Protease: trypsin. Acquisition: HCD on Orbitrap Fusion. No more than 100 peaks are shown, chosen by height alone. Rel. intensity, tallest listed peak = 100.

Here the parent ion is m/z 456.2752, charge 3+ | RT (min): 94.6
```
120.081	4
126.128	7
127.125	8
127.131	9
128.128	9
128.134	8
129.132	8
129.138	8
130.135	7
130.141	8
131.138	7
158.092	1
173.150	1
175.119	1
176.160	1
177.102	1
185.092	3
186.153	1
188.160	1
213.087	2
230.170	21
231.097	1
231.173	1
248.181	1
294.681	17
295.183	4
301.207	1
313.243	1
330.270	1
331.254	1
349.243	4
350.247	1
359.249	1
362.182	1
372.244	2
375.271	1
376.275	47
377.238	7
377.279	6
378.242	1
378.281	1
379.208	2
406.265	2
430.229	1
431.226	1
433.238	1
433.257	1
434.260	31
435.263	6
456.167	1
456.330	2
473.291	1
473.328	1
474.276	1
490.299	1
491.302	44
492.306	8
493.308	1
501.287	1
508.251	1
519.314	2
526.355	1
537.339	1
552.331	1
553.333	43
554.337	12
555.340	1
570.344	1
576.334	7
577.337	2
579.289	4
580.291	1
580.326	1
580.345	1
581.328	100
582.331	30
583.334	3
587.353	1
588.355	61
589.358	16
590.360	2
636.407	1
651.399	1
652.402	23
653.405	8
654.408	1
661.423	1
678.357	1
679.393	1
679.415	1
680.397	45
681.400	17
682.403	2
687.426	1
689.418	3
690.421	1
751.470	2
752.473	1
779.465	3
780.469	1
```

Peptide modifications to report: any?
Yes - a TMT 6/10/11-plex tag on the N-terminus and a TMT 6/10/11-plex tag on K8.

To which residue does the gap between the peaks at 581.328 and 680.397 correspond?
A gap of 99.069 fits valine (V), residue mass 99.068.

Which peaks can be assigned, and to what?
- immonium F, 120.081
- reporter ion, 126.128
- reporter ion, 127.125
- reporter ion, 127.131
- reporter ion, 128.128
- reporter ion, 128.134
- reporter ion, 129.132
- reporter ion, 129.138
- reporter ion, 130.135
- reporter ion, 130.141
- reporter ion, 131.138
- int PD-CO, 185.092
- int PD, 213.087
- intact tag, 230.170
- intact tag iso1, 231.173
- y3++, 294.681
- y3++ iso1, 295.183
- a1+, 349.243
- a1+ iso1, 350.247
- y1-NH3+, 359.249
- y1+, 376.275
- b1+, 377.238
- y1+ iso1, 377.279
- b1+ iso1, 378.242
- y1+ iso2, 378.281
- a2+, 406.265
- b2+, 434.260
- b2+ iso1, 435.263
- y2-H2O+, 473.291
- y2-NH3+, 474.276
- y2+, 491.302
- y2+ iso1, 492.306
- y2+ iso2, 493.308
- a3+, 553.333
- a3+ iso1, 554.337
- a3+ iso2, 555.340
- y3-H2O+, 570.344
- b3+, 581.328
- b3+ iso1, 582.331
- b3+ iso2, 583.334
- y3+, 588.355
- y3+ iso1, 589.358
- y3+ iso2, 590.360
- a4+, 652.402
- a4+ iso1, 653.405
- a4+ iso2, 654.408
- b4+, 680.397
- b4+ iso1, 681.400
- b4+ iso2, 682.403
- y4+, 687.426
- a5+, 751.470
- a5+ iso1, 752.473
- b5+, 779.465
- b5+ iso1, 780.469

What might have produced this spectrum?
(+229.16)-FGFVVPDK(+229.16)
Conf.: 99%

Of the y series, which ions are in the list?
y1, y2, y3 and y4.

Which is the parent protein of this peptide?
LD31448p (Dmel\CG8149, Q9VHC8), residues 245 to 252.

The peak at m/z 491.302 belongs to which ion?
For m/z 491.302, the assignment is y2+: the last 2 residues (DK), charge 1+.